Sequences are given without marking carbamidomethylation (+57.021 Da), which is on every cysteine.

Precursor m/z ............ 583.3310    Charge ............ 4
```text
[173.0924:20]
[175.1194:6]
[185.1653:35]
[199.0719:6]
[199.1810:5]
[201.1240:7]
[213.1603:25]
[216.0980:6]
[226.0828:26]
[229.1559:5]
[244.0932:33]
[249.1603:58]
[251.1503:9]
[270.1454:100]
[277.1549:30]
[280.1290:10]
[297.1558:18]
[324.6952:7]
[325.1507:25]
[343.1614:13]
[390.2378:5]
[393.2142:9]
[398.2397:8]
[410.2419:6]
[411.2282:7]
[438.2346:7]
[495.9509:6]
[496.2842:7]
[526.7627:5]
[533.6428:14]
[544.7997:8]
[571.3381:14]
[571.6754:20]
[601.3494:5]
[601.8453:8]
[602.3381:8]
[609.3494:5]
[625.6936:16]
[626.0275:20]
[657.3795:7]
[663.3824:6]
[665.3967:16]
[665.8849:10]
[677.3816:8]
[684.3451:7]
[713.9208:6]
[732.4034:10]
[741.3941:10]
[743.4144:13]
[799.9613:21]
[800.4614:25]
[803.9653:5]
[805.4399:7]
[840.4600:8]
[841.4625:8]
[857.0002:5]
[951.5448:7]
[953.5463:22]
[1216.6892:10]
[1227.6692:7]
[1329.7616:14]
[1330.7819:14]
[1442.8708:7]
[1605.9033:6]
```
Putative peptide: ENVIYILAARPNSGAIHLKPPG
Match probability: 90%
Modifications: none; Theoretical neutral mass: 2329.2906 Da; Mass error: +1.8 ppm; Intensity explained: 66%; Backbone bonds with an ion: 10 of 21; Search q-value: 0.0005; Protein's organism: Mus musculus; Observed mass: 2329.295 Da
Peak labels:
- y3, 270.1454
- int IY-CO, 249.1603
- int VI-CO, 185.1653
- b2, 244.0932
- int IY, 277.1549
- b2-H2O, 226.0828
- b3-H2O, 325.1507
- int VI, 213.1603
- y16++ iso1, 800.4614
- y16++, 799.9613
- y18+++ iso1, 626.0275
- y17+++ iso1, 571.6754
- y2, 173.0924
- y18+++, 625.6936
- y17+++, 571.3381
- y16+++, 533.6428
- y15++, 743.4144
- b3, 343.1614
- b14-NH3++, 741.3941
- int IH, 251.1503
- y4, 398.2397
- y6++, 324.6952
- y15+++ iso1, 496.2842
- b4-H2O, 438.2346
- y15+++, 495.9509
- y19+++, 663.3824
- a2, 216.0980
- int IYI, 390.2378

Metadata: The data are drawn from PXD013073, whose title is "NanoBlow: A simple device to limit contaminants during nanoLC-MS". The sample material stems from Mus musculus. Proteins were digested with trypsin. Peptides were fragmented with HCD and the spectra were recorded on Q Exactive.